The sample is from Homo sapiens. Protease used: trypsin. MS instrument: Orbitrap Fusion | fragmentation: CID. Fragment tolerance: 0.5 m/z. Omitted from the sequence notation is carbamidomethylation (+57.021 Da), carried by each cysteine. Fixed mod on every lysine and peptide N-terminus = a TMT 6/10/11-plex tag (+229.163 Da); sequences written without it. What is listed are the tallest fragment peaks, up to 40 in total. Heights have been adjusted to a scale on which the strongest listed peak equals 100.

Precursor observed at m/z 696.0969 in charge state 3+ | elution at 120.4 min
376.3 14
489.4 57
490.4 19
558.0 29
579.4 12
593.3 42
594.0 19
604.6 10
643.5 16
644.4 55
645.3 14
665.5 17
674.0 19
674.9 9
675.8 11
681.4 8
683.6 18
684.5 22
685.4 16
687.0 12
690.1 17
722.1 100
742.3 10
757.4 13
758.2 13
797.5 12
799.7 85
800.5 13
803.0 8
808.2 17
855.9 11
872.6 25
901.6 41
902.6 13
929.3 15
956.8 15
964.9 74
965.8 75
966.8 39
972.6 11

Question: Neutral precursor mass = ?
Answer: Take the m/z, subtract 1.00728, multiply what remains by 3, and you get 2085.269 Da.

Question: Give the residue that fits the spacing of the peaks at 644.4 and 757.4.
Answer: It works out to 113.0, which fits leucine or isoleucine (L/I) (residue mass 113.1).

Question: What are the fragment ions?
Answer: 376.3 [y1 +K], 489.4 [y2 +I], 604.6 [y3 +D], 901.6 [y6 +PSL], 972.6 [y7 +A], 665.5 [y8^2 +K], 722.1 [y9^2 +I], 808.2 [y11^2 +GD], 872.6 [y12^2 +E], 644.4 [b4], 757.4 [b5 +I], 558.0 [b6^2 +K], 593.3 [b7^2 +A], 742.3 [b10^2 +PSL], 799.7 [b11^2 +D], 855.9 [b12^2 +I], 690.1 [parent-H2O^3], 490.4 [y2 iso1], 645.3 [b4 iso1], 902.6 [y6 iso1]

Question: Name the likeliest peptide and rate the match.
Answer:
1. LEGDIKAPSLDIK, 99%

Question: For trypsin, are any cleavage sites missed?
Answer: Uncut after K6; total 1.

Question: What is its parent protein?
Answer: Neuroblast differentiation-associated protein AHNAK (AHNAK, Q09666), residues 3318 to 3330.